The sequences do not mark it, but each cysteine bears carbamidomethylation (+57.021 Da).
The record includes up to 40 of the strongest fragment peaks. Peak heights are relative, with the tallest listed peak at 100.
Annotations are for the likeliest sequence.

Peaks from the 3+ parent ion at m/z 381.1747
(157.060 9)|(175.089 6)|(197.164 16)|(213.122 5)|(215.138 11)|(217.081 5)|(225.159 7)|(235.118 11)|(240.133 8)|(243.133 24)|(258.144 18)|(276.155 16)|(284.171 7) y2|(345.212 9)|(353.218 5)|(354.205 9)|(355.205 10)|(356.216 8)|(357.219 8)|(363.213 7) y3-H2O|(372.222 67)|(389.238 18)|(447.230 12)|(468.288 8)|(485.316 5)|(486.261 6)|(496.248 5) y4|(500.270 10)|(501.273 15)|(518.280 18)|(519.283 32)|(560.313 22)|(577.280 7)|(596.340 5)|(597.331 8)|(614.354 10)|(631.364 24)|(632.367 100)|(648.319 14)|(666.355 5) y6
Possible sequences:
* SDEGSGLDPHK [medium]
Precursor neutral mass: 1140.502 Da

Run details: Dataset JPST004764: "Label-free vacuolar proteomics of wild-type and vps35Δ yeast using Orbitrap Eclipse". organism=Saccharomyces cerevisiae. Experimental condition: strain: BY4741; material: isolated vacuoles; genotype: vps35 deletion; time: stationary phase. The peptides come from proteins digested with trypsin. Which instrument and fragmentation? Orbitrap Eclipse and HCD.